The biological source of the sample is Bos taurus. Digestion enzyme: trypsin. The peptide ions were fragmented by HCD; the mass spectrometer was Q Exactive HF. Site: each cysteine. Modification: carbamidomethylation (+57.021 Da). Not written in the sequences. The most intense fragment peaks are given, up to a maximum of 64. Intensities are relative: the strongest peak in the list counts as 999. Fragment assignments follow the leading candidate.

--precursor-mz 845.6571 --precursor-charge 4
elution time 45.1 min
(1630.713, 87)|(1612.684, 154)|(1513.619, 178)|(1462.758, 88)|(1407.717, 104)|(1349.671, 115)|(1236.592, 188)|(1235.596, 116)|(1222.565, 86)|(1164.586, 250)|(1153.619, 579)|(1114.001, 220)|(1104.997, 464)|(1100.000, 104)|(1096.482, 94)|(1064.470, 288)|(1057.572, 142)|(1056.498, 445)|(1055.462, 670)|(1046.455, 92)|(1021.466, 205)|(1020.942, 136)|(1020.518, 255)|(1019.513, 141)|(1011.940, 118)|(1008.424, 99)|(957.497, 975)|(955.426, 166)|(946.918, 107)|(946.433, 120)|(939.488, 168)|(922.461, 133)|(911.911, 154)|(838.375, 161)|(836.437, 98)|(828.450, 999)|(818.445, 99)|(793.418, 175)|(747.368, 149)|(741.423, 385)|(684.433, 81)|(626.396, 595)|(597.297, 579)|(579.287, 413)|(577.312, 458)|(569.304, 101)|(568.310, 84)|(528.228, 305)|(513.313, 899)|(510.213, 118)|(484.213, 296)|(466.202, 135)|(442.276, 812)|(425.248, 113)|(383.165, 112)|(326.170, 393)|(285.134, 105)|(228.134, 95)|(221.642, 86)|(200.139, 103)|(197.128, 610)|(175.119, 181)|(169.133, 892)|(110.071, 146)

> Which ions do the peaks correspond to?
m/z 175.12: y1
m/z 442.28: y4
m/z 221.64: y4++
m/z 513.31: y5
m/z 626.40: y6
m/z 741.42: y7
m/z 828.45: y8
m/z 957.50: y9
m/z 1153.62: y11
m/z 577.31: y11++
m/z 383.17: b4
m/z 484.21: b5
m/z 597.30: b6
m/z 793.42: b8
m/z 922.46: b9
m/z 1222.57: b12
m/z 838.38: b16++
m/z 911.91: b17++
m/z 955.43: b18++
m/z 1020.94: b19++
m/z 1064.47: b20++
m/z 1114.00: b21++
m/z 425.25: y4-NH3
m/z 939.49: y9-H2O
m/z 568.31: y11-H2O++
m/z 466.20: b5-H2O
m/z 579.29: b6-H2O
m/z 946.92: b18-NH3++
m/z 1011.94: b19-H2O++
m/z 1055.46: b20-H2O++
m/z 1105.00: b21-H2O++
m/z 569.30: a6
m/z 169.13: internal PV-CO
m/z 197.13: internal PV
m/z 285.13: internal HF
m/z 326.17: internal PVE
m/z 528.23: internal PVESD
m/z 110.07: H immonium

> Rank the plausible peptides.
1) SGTHTLPVEQGDMQGHFSMSVPVESDIAPVAR, very strong, 99%

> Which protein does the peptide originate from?
Alpha-2-macroglobulin (A2M, Q7SIH1), residues 508 to 539.

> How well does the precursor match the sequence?
m/z (calc) = 845.6566; error = +0.6 ppm.

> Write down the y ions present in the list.
y1, y4, y5, y6, y7, y8, y9 and y11.

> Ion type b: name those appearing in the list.
b4, b5, b6, b8, b9, b12, b16, b17, b18, b19, b20 and b21.